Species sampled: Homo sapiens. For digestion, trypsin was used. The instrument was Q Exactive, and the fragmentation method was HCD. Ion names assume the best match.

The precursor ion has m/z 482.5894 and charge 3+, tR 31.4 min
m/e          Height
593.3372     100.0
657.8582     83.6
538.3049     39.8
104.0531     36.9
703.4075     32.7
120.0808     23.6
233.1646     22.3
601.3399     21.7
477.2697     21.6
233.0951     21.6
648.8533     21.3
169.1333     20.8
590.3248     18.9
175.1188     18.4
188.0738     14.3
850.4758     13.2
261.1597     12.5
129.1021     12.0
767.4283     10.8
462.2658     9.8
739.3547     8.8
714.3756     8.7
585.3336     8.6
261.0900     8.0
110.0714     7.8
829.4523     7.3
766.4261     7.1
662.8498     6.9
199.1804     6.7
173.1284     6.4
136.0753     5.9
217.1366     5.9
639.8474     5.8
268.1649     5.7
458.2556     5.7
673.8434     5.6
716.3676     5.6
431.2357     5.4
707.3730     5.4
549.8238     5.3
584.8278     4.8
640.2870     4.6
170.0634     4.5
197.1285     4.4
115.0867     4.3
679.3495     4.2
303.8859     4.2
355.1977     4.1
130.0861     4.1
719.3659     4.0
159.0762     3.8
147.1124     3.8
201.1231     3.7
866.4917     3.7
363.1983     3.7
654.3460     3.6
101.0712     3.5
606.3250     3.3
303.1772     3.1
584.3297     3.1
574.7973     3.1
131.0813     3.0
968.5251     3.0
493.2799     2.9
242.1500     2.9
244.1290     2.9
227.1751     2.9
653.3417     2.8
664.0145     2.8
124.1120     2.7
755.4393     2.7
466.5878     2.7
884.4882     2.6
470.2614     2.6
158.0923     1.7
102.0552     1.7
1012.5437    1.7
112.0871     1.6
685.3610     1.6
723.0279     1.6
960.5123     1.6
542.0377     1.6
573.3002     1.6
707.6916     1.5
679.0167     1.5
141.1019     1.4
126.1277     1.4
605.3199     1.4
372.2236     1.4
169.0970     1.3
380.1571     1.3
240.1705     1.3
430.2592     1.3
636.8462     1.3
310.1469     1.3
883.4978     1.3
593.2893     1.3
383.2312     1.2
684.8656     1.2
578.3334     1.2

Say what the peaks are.
101.07 Imm-Q; 102.06 Imm-E; 104.05 Imm-M; 112.09 Imm-R-NH3; 158.09 y1-NH3; 173.13 int. SL-CO; 175.12 y1; 201.12 int. SL; 233.10 a2; 242.15 int. LQ; 261.09 b2; 303.18 y2; 431.24 y3; 493.28 y8++; 549.82 y9++; 584.33 y10-H2O++; 584.83 y10-NH3++; 593.34 y10++; 601.34 y5; 648.85 y11-H2O++; 657.86 y11++; 716.37 y6; 829.45 y7; 968.53 y8-NH3

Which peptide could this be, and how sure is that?
MESLRLDGLQQR - firm, 99%

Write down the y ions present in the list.
y1, y2, y3, y5, y6, y7, y8, y9, y10 and y11.